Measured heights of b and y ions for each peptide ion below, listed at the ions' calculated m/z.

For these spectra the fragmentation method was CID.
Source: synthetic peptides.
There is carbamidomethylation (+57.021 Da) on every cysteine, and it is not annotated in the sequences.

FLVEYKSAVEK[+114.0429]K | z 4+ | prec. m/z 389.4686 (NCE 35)
652.334 = 2 [b5]; 647.854 = 2 [y10^2]; 617.362 = 1 [y4]; 598.320 = 17 [y9^2]
583.808 = 1 [b10^2]; 533.798 = 23 [y8^2]; 519.287 = 4 [b9^2]; 518.293 = 7 [y3]
489.271 = 6 [b4]; 469.753 = 15 [b8^2]; 452.267 = 2 [y7^2]; 434.234 = 3 [b7^2]
432.238 = 100 [y10^3]; 360.228 = 3 [b3]; 356.201 = 30 [y8^3]; 309.184 = 1 [y4^2]
261.160 = 28 [b2]; 259.650 = 1 [y3^2]; 195.129 = 2 [y2^2]; 147.113 = 2 [y1]

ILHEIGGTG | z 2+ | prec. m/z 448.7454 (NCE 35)
821.452 = 10 [b8]; 783.400 = 3 [y8]; 720.404 = 61 [b7]; 670.315 = 23 [y7]
663.382 = 35 [b6]; 606.361 = 90 [b5]; 533.257 = 6 [y6]; 493.277 = 23 [b4]
411.229 = 100 [b8^2]; 404.214 = 13 [y5]; 392.203 = 3 [y8^2]; 364.234 = 16 [b3]
335.661 = 10 [y7^2]; 332.195 = 13 [b6^2]; 291.130 = 10 [y4]; 234.108 = 6 [y3]
227.175 = 19 [b2]; 177.087 = 26 [y2]

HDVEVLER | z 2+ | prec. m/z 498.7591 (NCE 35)
859.452 = 77 [y7]; 822.399 = 11 [b7]; 744.425 = 100 [y6]; 693.357 = 5 [b6]
645.357 = 39 [y5]; 580.273 = 7 [b5]; 516.314 = 18 [y4]; 481.204 = 14 [b4]
417.246 = 8 [y3]; 352.162 = 10 [b3]; 304.162 = 3 [y2]; 253.093 = 51 [b2]
175.119 = 8 [y1]

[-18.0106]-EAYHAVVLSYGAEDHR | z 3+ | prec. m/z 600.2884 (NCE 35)
1487.680 = 2 [b14]; 1243.611 = 1 [b12]; 1172.573 = 5 [b11]; 1047.485 = 3 [y9]
952.489 = 25 [b9]; 934.401 = 64 [y8]; 865.457 = 34 [b8]; 847.369 = 33 [y7]
844.413 = 3 [y15^2]; 812.873 = 8 [b15^2]; 808.894 = 1 [y14^2]; 752.373 = 62 [b7]
727.363 = 7 [y13^2]; 686.830 = 4 [b13^2]; 684.306 = 100 [y6]; 658.833 = 26 [y12^2]
653.304 = 27 [b6]; 627.284 = 26 [y5]; 623.315 = 13 [y11^2]; 586.790 = 13 [b11^2]
573.781 = 15 [y10^2]; 558.280 = 3 [b10^2]; 556.247 = 29 [y4]; 554.236 = 13 [b5]
524.246 = 16 [y9^2]; 483.199 = 13 [b4]; 476.748 = 17 [b9^2]; 467.704 = 36 [y8^2]
433.232 = 5 [b8^2]; 427.205 = 12 [y3]; 424.188 = 25 [y7^2]; 376.690 = 2 [b7^2]
342.657 = 23 [y6^2]; 314.146 = 8 [y5^2]; 312.178 = 36 [y2]; 242.103 = 2 [b4^2]
214.106 = 2 [y3^2]; 183.076 = 2 [b2]; 175.119 = 2 [y1]

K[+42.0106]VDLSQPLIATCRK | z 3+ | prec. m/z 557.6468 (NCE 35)
958.550 = 3 [y8]; 750.914 = 9 [y13^2]; 748.413 = 3 [y6]; 713.383 = 3 [b6]
701.380 = 100 [y12^2]; 643.866 = 12 [y11^2]; 635.329 = 5 [y5]; 587.324 = 11 [y10^2]
564.292 = 1 [y4]; 543.808 = 2 [y9^2]; 498.292 = 1 [b4]; 479.779 = 5 [y8^2]
405.721 = 1 [b7^2]; 385.208 = 4 [b3]; 270.181 = 6 [b2]

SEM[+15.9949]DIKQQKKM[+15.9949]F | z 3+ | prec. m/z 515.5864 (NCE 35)
729.360 = 4 [y11^2]; 720.323 = 4 [b6]; 697.370 = 2 [y5]; 690.336 = 4 [b11^2]
664.839 = 100 [y10^2]; 616.819 = 6 [b10^2]; 592.228 = 23 [b5]; 591.321 = 28 [y9^2]
569.312 = 4 [y4]; 533.807 = 30 [y8^2]; 488.724 = 23 [b8^2]; 479.144 = 11 [b4]
477.266 = 17 [y7^2]; 441.217 = 4 [y3]; 413.218 = 2 [y6^2]; 313.122 = 4 [y2]
217.082 = 19 [b2]

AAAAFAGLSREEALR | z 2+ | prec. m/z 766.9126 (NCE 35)
1358.706 = 85 [b14]; 1248.670 = 6 [y11]; 1245.622 = 31 [b13]; 1174.585 = 100 [b12]
1101.601 = 8 [y10]; 1045.542 = 61 [b11]; 1030.564 = 11 [y9]; 973.543 = 2 [y8]
916.500 = 22 [b10]; 860.458 = 8 [y7]; 773.426 = 1 [y6]; 760.399 = 1 [b9]
731.394 = 12 [y14^2]; 695.875 = 21 [y13^2]; 679.857 = 2 [b14^2]; 673.367 = 7 [b8]
660.357 = 18 [y12^2]; 624.838 = 14 [y11^2]; 623.315 = 4 [b13^2]; 617.325 = 28 [y5]
587.796 = 4 [b12^2]; 560.283 = 7 [b7]; 551.304 = 8 [y10^2]; 523.275 = 1 [b11^2]
515.786 = 13 [y9^2]; 503.261 = 8 [b6]; 488.283 = 58 [y4]; 487.275 = 6 [y8^2]
458.754 = 11 [b10^2]; 432.224 = 20 [b5]; 430.733 = 4 [y7^2]; 359.240 = 62 [y3]
288.203 = 6 [y2]; 285.156 = 13 [b4]

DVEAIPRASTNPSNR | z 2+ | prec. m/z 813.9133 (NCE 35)
1452.708 = 5 [b14]; 1338.665 = 1 [b13]; 1154.580 = 11 [b11]; 1099.560 = 2 [y10]
1040.537 = 5 [b10]; 939.489 = 1 [b9]; 852.457 = 1 [b8]; 846.406 = 7 [y8]
781.420 = 7 [b7]; 775.369 = 5 [y7]; 756.400 = 100 [y14^2]; 706.866 = 2 [y13^2]
688.337 = 2 [y6]; 642.344 = 47 [y12^2]; 606.826 = 3 [y11^2]; 587.290 = 2 [y5]
550.284 = 6 [y10^2]; 473.247 = 6 [y4]; 415.182 = 8 [b4]; 344.145 = 4 [b3]

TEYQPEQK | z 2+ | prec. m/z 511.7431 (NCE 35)
876.373 = 7 [b7]; 792.389 = 100 [y6]; 748.315 = 4 [b6]; 629.325 = 18 [y5]
619.272 = 2 [b5]; 522.219 = 13 [b4]; 501.267 = 59 [y4]; 461.219 = 5 [y7^2]
404.214 = 5 [y3]; 396.698 = 15 [y6^2]; 394.161 = 15 [b3]; 275.171 = 6 [y2]
251.137 = 2 [y4^2]; 231.098 = 42 [b2]

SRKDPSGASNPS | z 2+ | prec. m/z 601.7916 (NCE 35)
1000.481 = 100 [b10]; 959.443 = 3 [y10]; 886.438 = 14 [b9]; 831.348 = 3 [y9]
799.406 = 13 [b8]; 728.369 = 8 [b7]; 716.321 = 51 [y8]; 671.347 = 4 [b6]
584.315 = 56 [b5]; 558.276 = 22 [y11^2]; 549.270 = 47 [b11^2]; 532.236 = 11 [y6]
500.744 = 57 [b10^2]; 487.262 = 90 [b4]; 480.225 = 3 [y10^2]; 475.215 = 2 [y5]
443.723 = 11 [b9^2]; 404.178 = 7 [y4]; 400.206 = 5 [b8^2]; 372.235 = 4 [b3]
364.688 = 5 [b7^2]; 317.146 = 4 [y3]; 244.140 = 6 [b2]; 203.103 = 63 [y2]

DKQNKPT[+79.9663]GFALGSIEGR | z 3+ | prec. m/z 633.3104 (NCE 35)
1284.598 = 1 [y12]; 1187.546 = 1 [y11]; 1167.519 = 2 [b10]; 1096.482 = 2 [b9]
1006.532 = 13 [y10]; 949.414 = 4 [b8]; 892.392 = 3 [b7]; 862.406 = 2 [b16^2]
833.895 = 9 [b15^2]; 827.901 = 60 [y15^2]; 802.442 = 30 [y8]; 769.374 = 3 [b14^2]
763.872 = 18 [y14^2]; 731.405 = 44 [y7]; 711.378 = 2 [b6]; 706.850 = 9 [y13^2]
669.316 = 7 [b12^2]; 642.803 = 4 [y12^2]; 640.805 = 1 [b11^2]; 618.321 = 100 [y6]
614.326 = 30 [b5]; 584.263 = 33 [b10^2]; 561.299 = 24 [y5]; 548.745 = 15 [b9^2]
503.769 = 2 [y10^2]; 486.231 = 8 [b4]; 475.259 = 4 [y9^2]; 474.267 = 11 [y4]
372.188 = 5 [b3]; 366.206 = 2 [y7^2]; 361.183 = 6 [y3]; 356.193 = 2 [b6^2]
309.664 = 1 [y6^2]; 307.666 = 1 [b5^2]; 244.129 = 6 [b2]; 243.619 = 3 [b4^2]
232.140 = 10 [y2]

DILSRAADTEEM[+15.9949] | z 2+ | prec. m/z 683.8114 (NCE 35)
1201.570 = 54 [b11]; 1138.505 = 8 [y10]; 1072.527 = 62 [b10]; 1025.420 = 24 [y9]
943.484 = 55 [b9]; 938.388 = 5 [y8]; 842.437 = 74 [b8]; 782.287 = 20 [y7]
727.410 = 100 [b7]; 711.250 = 14 [y6]; 656.373 = 46 [b6]; 640.213 = 100 [y5]
626.298 = 14 [y11^2]; 601.288 = 63 [b11^2]; 585.336 = 24 [b5]; 569.756 = 45 [y10^2]
536.767 = 4 [b10^2]; 525.186 = 53 [y4]; 469.698 = 4 [y8^2]; 429.234 = 16 [b4]
424.138 = 14 [y3]; 421.722 = 1 [b8^2]; 342.202 = 18 [b3]; 295.096 = 20 [y2]
229.118 = 26 [b2]

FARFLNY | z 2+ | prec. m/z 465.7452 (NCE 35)
783.415 = 4 [y6]; 749.409 = 100 [b6]; 712.378 = 20 [y5]; 635.366 = 70 [b5]
556.277 = 6 [y4]; 522.282 = 7 [b4]; 409.208 = 4 [y3]; 392.211 = 3 [y6^2]
375.214 = 45 [b3]; 318.187 = 1 [b5^2]; 296.124 = 36 [y2]; 261.645 = 10 [b4^2]
219.113 = 6 [b2]; 182.081 = 48 [y1]

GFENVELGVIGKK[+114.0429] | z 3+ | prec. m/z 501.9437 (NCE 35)
957.573 = 1 [y8]; 945.468 = 18 [b9]; 846.399 = 15 [b8]; 828.530 = 4 [y7]
789.378 = 4 [b7]; 723.901 = 1 [y12^2]; 715.446 = 9 [y6]; 676.294 = 5 [b6]
658.425 = 6 [y5]; 650.367 = 100 [y11^2]; 622.338 = 4 [b12^2]; 585.846 = 30 [y10^2]
559.356 = 55 [y4]; 547.251 = 12 [b5]; 528.824 = 11 [y9^2]; 479.290 = 20 [y8^2]
448.183 = 6 [b4]; 446.272 = 77 [y3]; 414.769 = 9 [y7^2]; 389.251 = 7 [y2]
358.227 = 8 [y6^2]; 334.140 = 5 [b3]; 329.716 = 6 [y5^2]; 280.182 = 21 [y4^2]
261.156 = 7 [y1]; 223.640 = 1 [y3^2]; 205.097 = 18 [b2]